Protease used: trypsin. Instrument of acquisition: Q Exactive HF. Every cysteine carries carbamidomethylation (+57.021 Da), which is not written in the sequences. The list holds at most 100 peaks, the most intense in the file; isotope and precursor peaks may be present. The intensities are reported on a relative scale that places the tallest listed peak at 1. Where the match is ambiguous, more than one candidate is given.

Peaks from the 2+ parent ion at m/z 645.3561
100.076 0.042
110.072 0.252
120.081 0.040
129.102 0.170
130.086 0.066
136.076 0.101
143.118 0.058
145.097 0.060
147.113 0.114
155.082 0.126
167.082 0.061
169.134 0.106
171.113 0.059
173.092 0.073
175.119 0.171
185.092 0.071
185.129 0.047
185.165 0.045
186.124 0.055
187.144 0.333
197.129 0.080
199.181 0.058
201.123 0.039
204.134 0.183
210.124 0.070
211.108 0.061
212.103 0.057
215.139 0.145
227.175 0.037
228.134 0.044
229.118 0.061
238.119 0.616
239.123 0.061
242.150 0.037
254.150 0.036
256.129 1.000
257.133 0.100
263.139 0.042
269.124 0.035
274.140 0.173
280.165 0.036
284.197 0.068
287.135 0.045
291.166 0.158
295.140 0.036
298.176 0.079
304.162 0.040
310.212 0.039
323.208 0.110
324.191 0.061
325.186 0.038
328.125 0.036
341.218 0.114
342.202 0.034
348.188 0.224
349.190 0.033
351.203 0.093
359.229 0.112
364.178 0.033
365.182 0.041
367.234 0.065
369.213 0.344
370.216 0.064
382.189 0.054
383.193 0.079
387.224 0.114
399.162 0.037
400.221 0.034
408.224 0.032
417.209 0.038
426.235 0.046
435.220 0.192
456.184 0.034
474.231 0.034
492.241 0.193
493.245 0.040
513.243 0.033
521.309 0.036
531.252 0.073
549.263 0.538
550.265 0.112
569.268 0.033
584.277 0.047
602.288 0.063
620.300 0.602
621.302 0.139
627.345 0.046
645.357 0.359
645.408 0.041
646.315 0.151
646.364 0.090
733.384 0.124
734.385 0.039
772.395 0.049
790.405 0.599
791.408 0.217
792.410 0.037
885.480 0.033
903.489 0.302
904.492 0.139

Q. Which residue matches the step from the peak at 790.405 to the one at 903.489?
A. The residue matching the gap of 113.084 is leucine or isoleucine (L/I), residue mass 113.084.

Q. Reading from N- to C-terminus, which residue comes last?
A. Lysine (K)

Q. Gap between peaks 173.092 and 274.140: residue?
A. The difference is 101.048, which corresponds to threonine (T), residue mass 101.048.

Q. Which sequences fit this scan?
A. {"ATTIIGIAGGSGSGK": "very high"}

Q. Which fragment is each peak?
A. 129.102 -> y1-H2O | 130.086 -> y1-NH3 | 143.118 -> internal IG-CO | 145.097 -> a2 | 147.113 -> y1 | 155.082 -> b2-H2O | 171.113 -> internal IG | 173.092 -> b2 | 185.129 -> internal IA | 186.124 -> y2-H2O | 187.144 -> internal TI-CO | 197.129 -> internal TI-H2O | 199.181 -> internal II-CO | 204.134 -> y2 | 215.139 -> internal TI | 227.175 -> internal II | 242.150 -> internal GIA | 256.129 -> b3-H2O | 257.133 -> b3-H2O 13C | 274.140 -> b3 | 284.197 -> internal IIG | 291.166 -> y3 | 348.188 -> y4 | 349.190 -> y4 13C | 359.229 -> a4 | 369.213 -> b4-H2O | 370.216 -> b4-H2O 13C | 387.224 -> b4 | 417.209 -> y5-H2O | 435.220 -> y5 | 474.231 -> y6-H2O | 492.241 -> y6 | 493.245 -> y6 13C | 531.252 -> y7-H2O | 549.263 -> y7 | 550.265 -> y7 13C | 602.288 -> y8-H2O | 620.300 -> y8 | 621.302 -> y8 13C | 645.357 -> precursor^2+ | 733.384 -> y9 | 734.385 -> y9 13C | 772.395 -> y10-H2O | 790.405 -> y10 | 791.408 -> y10 13C | 792.410 -> y10 13C2 | 885.480 -> y11-H2O | 903.489 -> y11 | 904.492 -> y11 13C